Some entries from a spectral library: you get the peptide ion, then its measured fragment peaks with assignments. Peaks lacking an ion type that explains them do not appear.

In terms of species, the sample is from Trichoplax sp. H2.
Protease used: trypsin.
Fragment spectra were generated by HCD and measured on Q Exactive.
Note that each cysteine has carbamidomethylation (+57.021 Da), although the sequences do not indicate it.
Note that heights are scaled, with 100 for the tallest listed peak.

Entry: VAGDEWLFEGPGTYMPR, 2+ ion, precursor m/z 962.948
1453.690(18) [y12]
1267.611(57) [y11]
1154.529(100) [y10]
1007.459(63) [y9]
878.417(76) [y8]
821.394(25) [y7]
771.366(6) [b7]
658.277(6) [b6]
403.214(21) [y3]
343.161(7) [b4]
272.172(33) [y2]
244.091(6) [internal AGD]
175.119(20) [y1]
171.113(14) [b2]
159.091(6) [W immonium]
155.081(17) [internal GP]
136.076(10) [Y immonium]
Match confidence: 99%

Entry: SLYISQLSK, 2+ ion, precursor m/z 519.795
838.466(21) [y7]
675.407(18) [y6]
562.319(33) [y5]
364.187(9) [b3]
201.123(34) [b2]
173.128(100) [a2]
147.113(12) [y1]
136.076(73) [Y immonium]
130.086(8) [y1-17]
129.102(32) [y1-18]
101.071(12) [Q immonium]
86.097(87) [L/I immonium]
84.081(17) [K-17 immonium]
84.045(10) [Q-17 immonium]
Match confidence: 99%

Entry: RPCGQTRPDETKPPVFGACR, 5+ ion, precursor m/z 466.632
713.839(16) [b12^2]
649.799(11) [b11^2]
610.275(40) [y5]
573.958(43) [b15^3]
540.934(14) [b14^3]
534.754(12) [b9^2]
508.584(39) [b13^3]
463.207(100) [y4]
452.229(13) [y8^2]
406.184(14) [y3]
335.150(24) [y2]
305.641(16) [y5^2]
254.161(29) [b2]
195.112(11) [internal PP]
175.119(27) [y1]
Match confidence: 99%

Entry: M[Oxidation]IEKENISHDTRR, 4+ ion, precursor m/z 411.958
628.830(5) [y10^2 13C]
628.325(4) [y10^2]
564.281(10) [y9^2]
499.759(9) [y8^2]
442.738(6) [y7^2]
432.268(4) [y3]
396.208(13) [precursor-64^4 13C]
395.959(15) [precursor-64^4]
386.196(34) [y6^2]
342.680(5) [y5^2]
340.125(5) [internal SHD]
274.152(2) [y4^2]
253.093(4) [internal HD]
233.131(10) [a2]
225.098(5) [internal SH]
216.637(100) [y3^2]
208.123(2) [y3-17^2]
175.119(19) [y1]
Match confidence: 99%

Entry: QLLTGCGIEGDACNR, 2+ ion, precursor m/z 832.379
1422.610(59) [y13]
1309.526(84) [y12]
1208.478(62) [y11]
1151.455(22) [y10]
991.429(53) [y9]
823.374(100) [precursor-18^2]
821.319(77) [y7]
713.328(15) [b7-17]
692.278(65) [y6]
520.229(67) [y4]
449.192(14) [y3]
439.257(31) [b4-17]
355.234(67) [b3]
338.205(16) [b3-17]
337.221(15) [b3-18]
242.150(83) [b2]
224.139(28) [b2-18]
215.138(8) [internal LT]
214.155(80) [a2]
197.129(37) [internal LT-18]
175.119(20) [y1]
Match confidence: 99%